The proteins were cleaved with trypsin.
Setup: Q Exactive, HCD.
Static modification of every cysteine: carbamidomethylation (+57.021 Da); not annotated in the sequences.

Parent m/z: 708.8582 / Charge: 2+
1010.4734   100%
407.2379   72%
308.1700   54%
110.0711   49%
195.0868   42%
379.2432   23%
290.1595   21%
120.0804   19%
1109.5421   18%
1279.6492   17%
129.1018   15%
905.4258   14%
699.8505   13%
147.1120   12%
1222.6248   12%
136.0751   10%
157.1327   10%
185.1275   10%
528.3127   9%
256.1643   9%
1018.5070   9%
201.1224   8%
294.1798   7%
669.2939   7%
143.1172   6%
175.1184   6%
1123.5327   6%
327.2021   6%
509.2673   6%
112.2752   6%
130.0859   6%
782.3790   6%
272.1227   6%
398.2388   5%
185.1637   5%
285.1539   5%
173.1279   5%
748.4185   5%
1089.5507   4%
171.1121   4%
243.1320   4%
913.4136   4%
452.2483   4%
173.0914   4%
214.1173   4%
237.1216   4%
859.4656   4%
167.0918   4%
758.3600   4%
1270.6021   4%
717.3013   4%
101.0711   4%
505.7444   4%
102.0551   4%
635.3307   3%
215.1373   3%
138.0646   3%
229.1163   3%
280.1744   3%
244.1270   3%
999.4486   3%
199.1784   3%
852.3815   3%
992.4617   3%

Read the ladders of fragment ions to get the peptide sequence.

The 2+ precursor at m/z 708.8582 corresponds to a neutral mass of 1415.702 Da.

y series (read from the C-terminus; start 19.018, water plus a proton):
y1 147.1120: +128.0942 = K
y2 294.1798: +147.0678 = F
y4 452.2483: +158.0685 = maybe A + S, or G + T; order not shown
y5 509.2673: +57.0190 = G
y6 669.2939: +160.0266 = C(+57.02)
y7 782.3790: +113.0851 = L/I
y8 913.4136: +131.0346 = M
y9 1010.4734: +97.0598 = P
y10 1109.5421: +99.0687 = V
y11 1222.6248: +113.0827 = L/I
y12 1279.6492: +57.0244 = G
Last y -> MH+ (whole peptide): 137.06 = H

b series, reading in from the N-terminus, initial value a proton (1.007):
b2 195.0868: +194.0795 = maybe G + H; order not shown
b3 308.1700: +113.0832 = L/I
b4 407.2379: +99.0679 = V
b6 635.3307: +228.0928 = maybe D + L/I, or E + V, or M + P, or N + N; order not shown
b7 748.4185: +113.0878 = L/I
b 1123.5327: +375.1142 = a gap, left open
b 1270.6021: +147.0694 = F
MH+ less water exceeds the last b ion by 128.10, corresponding to K

Reading, N- to C-terminus: HGLVPMLCG[158.0685]FK (unresolved stretches are given as masses). Any L could be I.

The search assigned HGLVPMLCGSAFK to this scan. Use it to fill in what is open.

158.0685 Da is SA, whose residues add up to 158.069.
The peptide's calculated mass is 1415.705 Da.

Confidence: confident, 99%
Peaks accounted for: immonium H (110.0711), immonium F (120.0804), y1-H2O (129.1018), y1-NH3 (130.0859), GL-CO internal (143.1172), y1 (147.1120), a2 (167.0918), GL internal (171.1121), b2 (195.0868), a3 (280.1744), b3-H2O (290.1595), y2 (294.1798), b3 (308.1700), a4 (379.2432), b4 (407.2379), y4 (452.2483), y9^2 (505.7444), y5 (509.2673), b6 (635.3307), y6 (669.2939), precursor-H2O^2 (699.8505), b7 (748.4185), y7 (782.3790), y8 (913.4136), y9-H2O (992.4617), y9 (1010.4734), y10 (1109.5421), b11 (1123.5327), y11 (1222.6248), b12 (1270.6021), y12 (1279.6492)